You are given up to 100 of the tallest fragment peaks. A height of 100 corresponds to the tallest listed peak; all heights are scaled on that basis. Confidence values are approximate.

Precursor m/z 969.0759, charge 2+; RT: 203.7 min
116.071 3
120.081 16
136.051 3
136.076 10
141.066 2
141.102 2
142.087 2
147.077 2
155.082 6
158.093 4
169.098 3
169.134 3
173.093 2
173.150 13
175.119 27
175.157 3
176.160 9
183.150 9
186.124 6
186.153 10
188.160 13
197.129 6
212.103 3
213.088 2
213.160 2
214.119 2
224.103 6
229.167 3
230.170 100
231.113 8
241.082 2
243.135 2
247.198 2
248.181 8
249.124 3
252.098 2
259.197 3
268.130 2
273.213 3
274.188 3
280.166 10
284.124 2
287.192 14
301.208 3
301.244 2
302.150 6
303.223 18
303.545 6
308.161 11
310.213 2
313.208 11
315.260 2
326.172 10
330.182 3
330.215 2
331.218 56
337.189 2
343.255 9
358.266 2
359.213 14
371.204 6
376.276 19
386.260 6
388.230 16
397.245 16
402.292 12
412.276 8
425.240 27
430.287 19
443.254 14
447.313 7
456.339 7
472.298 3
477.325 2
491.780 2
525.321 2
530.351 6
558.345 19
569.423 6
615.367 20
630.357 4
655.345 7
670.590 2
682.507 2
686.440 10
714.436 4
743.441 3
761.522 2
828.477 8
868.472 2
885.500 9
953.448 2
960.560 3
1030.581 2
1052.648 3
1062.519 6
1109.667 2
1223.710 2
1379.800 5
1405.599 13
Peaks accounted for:
230.170	tag ion
331.218	b1
175.119	y1
615.367	b4
430.287	b2
558.345	b3
303.223	a1
388.230	y3
402.292	a2
686.440	a5
885.500	b7
412.276	b2-H2O
828.477	b6
371.204	y3-NH3
530.351	a3
1379.800	y13
158.093	y1-NH3
630.357	y5
714.436	b5
743.441	y6
274.188	y2
1052.648	y9
960.560	precursor-NH3++
1223.710	y11
310.213	PLV internal
868.472	b7-NH3
1109.667	y10
Match: (+229.16)-TVQGVNGPLVILENVR, 99%
Modifications: a TMT 6/10/11-plex tag on the N-terminus
Calculated monoisotopic mass: 1936.1309 Da
Error: +3.3 ppm
Explained intensity: 46%
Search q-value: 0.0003
Taxon: Emiliania huxleyi

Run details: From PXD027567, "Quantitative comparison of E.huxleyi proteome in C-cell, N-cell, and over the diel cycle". Species sampled: Emiliania huxleyi. Digestion was done with trypsin. Setup: Q Exactive HF, HCD.